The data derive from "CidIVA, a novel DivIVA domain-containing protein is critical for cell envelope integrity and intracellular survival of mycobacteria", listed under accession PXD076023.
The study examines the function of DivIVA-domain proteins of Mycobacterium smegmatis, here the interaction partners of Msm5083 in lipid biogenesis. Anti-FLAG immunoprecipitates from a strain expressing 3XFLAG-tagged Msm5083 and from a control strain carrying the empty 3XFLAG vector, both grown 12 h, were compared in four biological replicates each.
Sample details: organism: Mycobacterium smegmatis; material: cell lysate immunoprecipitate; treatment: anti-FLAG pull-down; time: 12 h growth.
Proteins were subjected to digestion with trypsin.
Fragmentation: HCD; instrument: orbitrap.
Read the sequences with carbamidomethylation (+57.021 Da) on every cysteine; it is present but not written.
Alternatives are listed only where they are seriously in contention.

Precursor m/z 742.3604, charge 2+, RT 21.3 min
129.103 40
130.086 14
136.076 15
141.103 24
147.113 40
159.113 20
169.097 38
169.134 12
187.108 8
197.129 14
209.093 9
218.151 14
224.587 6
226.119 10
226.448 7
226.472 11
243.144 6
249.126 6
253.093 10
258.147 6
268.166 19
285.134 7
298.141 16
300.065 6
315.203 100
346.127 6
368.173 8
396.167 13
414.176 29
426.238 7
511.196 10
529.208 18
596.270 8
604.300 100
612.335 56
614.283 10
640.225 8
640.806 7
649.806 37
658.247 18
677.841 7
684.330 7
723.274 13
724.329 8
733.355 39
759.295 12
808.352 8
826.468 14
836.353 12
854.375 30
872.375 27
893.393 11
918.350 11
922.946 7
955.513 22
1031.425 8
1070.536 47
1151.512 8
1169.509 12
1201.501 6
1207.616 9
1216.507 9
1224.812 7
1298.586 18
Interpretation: EFHDETLPAEPAK [confident]
Elemental formula: C66H98N16O23
Matched intensity: 68%
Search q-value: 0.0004
Peak assignments:
| m/z | ion |
|---|---|
| 315.203 | y3 |
| 604.300 | y11^2 |
| 612.335 | y6 |
| 1070.536 | y10 |
| 129.103 | y1-H2O |
| 147.113 | y1 |
| 733.355 | precursor-H2O^2 |
| 169.097 | int PA |
| 854.375 | b7-H2O |
| 414.176 | b3 |
| 872.375 | b7 |
| 141.103 | int PA-CO |
| 955.513 | y9 |
| 658.247 | b5 |
| 529.208 | b4 |
| 298.141 | int PAE |
| 130.086 | y1-NH3 |
| 218.151 | y2 |
| 826.468 | y8 |
| 396.167 | b3-H2O |
| 759.295 | b6 |
| 1169.509 | b10 |
| 253.093 | int HD |
| 511.196 | b4-H2O |
| 1151.512 | b10-H2O |
| 426.238 | y4-H2O |
| 677.841 | y12^2 |
| 285.134 | int FH |
| 346.127 | int DET |
| 249.126 | a2 |